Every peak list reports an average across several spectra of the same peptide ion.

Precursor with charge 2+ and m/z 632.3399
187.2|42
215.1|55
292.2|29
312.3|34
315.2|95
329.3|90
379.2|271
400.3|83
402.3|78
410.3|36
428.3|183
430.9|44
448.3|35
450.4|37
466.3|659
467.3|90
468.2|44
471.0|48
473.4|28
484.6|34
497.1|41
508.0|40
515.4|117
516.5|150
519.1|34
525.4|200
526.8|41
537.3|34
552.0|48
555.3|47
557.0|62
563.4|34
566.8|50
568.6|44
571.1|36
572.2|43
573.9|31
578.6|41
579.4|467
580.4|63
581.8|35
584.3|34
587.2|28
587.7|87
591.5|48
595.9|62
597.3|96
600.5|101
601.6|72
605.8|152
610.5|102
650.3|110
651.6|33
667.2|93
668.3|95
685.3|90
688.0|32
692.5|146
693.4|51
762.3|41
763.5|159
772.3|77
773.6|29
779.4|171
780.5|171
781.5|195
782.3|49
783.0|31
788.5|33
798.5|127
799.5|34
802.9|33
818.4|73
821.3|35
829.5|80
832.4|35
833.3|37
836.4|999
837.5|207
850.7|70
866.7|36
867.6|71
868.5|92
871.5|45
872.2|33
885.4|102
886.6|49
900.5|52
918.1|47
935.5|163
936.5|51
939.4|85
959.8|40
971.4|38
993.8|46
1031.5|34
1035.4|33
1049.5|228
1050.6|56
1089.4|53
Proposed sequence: TLNVGSLLSGM(ox)R (very strong)
PTMs: oxidation on M11; Backbone bonds with an ion: 8 of 11; Protein: Protein cft1 (cft1, O74733); Protein positions: 621-632; Species: Schizosaccharomyces pombe; Stretches of unproven order: T1-L2, G10-R12
Annotation: 836.4 is y(8) | 466.3 is y(4) | 579.4 is y(5) | 379.2 is y(3) | 1049.5 is y(10) | 837.5 is y(8) M+1 | 525.4 is y(10)^2 | 781.5 is b(8)-NH3 | 428.3 is b(4) | 780.5 is b(8)-H2O | 779.4 is y(7) | 935.5 is y(9) | 692.5 is y(6) | 798.5 is b(8) | 885.4 is b(9) | 668.3 is b(7)-NH3 | 868.5 is b(9)-NH3 | 329.3 is b(3) | 685.3 is b(7) | 400.3 is a(4) | 818.4 is y(8)-H2O | 867.6 is b(9)-H2O | 580.4 is y(5) M+1 | 1050.6 is y(10) M+1 | 215.1 is b(2) | 936.5 is y(9) M+1 | 693.4 is y(6) M+1 | 886.6 is b(9) M+1 | 555.3 is b(6)-NH3 | 572.2 is b(6) | 187.2 is a(2) | 410.3 is b(4)-H2O | 448.3 is y(4)-H2O | 799.5 is b(8) M+1 | 312.3 is b(3)-NH3 | 1031.5 is y(10)-H2O

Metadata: This sample is of Schizosaccharomyces pombe origin. Frag. method: CID. The fragment scans are low resolution (about ±0.5 m/z).